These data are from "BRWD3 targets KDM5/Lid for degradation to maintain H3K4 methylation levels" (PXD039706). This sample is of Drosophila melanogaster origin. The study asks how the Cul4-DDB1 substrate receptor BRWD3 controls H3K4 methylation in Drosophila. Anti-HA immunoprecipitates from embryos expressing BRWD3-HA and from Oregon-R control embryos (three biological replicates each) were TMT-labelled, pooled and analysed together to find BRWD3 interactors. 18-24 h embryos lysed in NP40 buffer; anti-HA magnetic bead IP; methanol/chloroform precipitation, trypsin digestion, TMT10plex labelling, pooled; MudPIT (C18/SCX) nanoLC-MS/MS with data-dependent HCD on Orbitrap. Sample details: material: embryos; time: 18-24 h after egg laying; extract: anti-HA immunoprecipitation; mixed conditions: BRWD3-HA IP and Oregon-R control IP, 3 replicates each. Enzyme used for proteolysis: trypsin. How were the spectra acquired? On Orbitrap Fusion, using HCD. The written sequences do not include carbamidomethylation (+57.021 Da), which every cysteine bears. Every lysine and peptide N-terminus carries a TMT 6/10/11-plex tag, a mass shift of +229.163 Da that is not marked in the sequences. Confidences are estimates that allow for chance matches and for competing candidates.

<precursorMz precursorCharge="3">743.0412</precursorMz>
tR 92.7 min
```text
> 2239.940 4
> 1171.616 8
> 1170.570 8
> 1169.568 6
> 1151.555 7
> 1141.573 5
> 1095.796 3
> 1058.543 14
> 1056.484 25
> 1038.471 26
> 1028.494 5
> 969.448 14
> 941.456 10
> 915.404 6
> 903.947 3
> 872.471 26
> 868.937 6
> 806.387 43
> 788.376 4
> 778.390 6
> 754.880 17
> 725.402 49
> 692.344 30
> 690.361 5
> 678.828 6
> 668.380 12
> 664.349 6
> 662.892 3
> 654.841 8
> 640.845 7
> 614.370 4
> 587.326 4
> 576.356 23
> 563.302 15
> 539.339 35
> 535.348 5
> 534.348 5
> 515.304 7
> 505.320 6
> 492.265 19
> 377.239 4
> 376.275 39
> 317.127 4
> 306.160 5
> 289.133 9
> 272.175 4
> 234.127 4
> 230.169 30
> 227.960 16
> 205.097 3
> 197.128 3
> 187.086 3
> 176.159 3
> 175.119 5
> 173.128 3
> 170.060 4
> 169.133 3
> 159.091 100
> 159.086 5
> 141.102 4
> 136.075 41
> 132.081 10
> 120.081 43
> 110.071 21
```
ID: FDAENYSIWFGEYK
Assignment confidence: confident
Molecular formula: C101[13C]8H149N19[15N]2O29
Monoisotopic mass: 2226.1039 Da
Intensity explained: 73%
Protein match: Elongation factor 1-gamma (eEF1gamma, Q9NJH0)
Protein's organism: Drosophila melanogaster
Measured neutral mass: 2226.102 Da
Order not shown by the fragments: none
Marked peaks: 120.081 F immonium, 136.075 Y immonium, 159.091 W immonium, 205.097 int FG, 230.169 intact tag, 376.275 y1, 377.239 b1, 492.265 b2, 539.339 y2, 563.302 b3, 664.349 a4, 668.380 y3, 692.344 b4, 725.402 y4, 778.390 a5, 788.376 b5-H2O, 806.387 b5, 872.471 y5, 941.456 a6, 969.448 b6, 1028.494 a7, 1038.471 b7-H2O, 1056.484 b7, 1058.543 y6, 1141.573 a8, 1151.555 b8-H2O, 1169.568 b8, 1170.570 b8 M+1